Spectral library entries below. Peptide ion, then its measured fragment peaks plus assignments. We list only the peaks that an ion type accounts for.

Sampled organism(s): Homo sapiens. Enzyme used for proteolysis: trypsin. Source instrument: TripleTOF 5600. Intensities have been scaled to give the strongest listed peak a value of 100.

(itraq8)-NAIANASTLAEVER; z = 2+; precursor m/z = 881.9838
[419.252,100%] = b1
[490.292,75%] = b2
[1160.590,46%] = y11
[175.117,44%] = y1
[1273.675,32%] = y12
[603.374,24%] = b3
[1344.691,24%] = y13
[975.494,16%] = y9
[403.222,16%] = y3
[575.385,16%] = a3
[788.465,16%] = b5
[532.268,12%] = y4
Estimated probability: 99%

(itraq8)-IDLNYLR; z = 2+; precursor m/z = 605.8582
[1210.710,100%] = precursor
[678.396,24%] = y5
[418.297,24%] = b1
[906.504,24%] = b5-NH3
[175.120,21%] = y1
[793.423,17%] = y6
[305.213,17%] = cleaved tag
[533.322,16%] = b2
[136.076,14%] = immonium Y
[434.246,12%] = y3-NH3
[760.449,8%] = b4
[390.301,6%] = a1
[158.090,6%] = y1-NH3
Estimated probability: 90%

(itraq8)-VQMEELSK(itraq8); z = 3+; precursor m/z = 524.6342
[532.338,100%] = b2
[404.279,76%] = b1
[538.348,73%] = y2
[451.316,55%] = y1
[663.381,25%] = b3
[305.211,24%] = cleaved tag
[921.465,22%] = b5
[792.419,18%] = b4
[651.432,15%] = y3
[376.284,13%] = a1
[102.056,11%] = immonium E
[104.054,9%] = immonium M
[241.083,9%] = internal-EE-H2O
[259.093,8%] = internal-EE
[780.481,8%] = y4
[504.340,6%] = a2
[635.377,6%] = a3
Estimated probability: 99%

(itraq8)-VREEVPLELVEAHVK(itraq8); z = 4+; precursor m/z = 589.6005
[451.319,100%] = y1
[110.072,90%] = immonium H
[1256.715,76%] = b8
[2355.392,58%] = precursor
[550.382,49%] = y2
[685.407,32%] = b9++
[818.469,32%] = b4
[1127.683,30%] = b7
[917.535,29%] = b5
[305.212,23%] = cleaved tag
[1014.591,21%] = b6
[183.149,17%] = internal-PL-CO
[211.144,17%] = internal-PL
[344.230,15%] = y3++
[209.104,15%] = internal-AH
[209.139,15%] = internal-HV-CO
[459.267,15%] = b5++
[687.451,14%] = y3
[102.056,11%] = immonium E
[237.137,11%] = internal-HV
[379.746,11%] = y4++
Estimated probability: 99%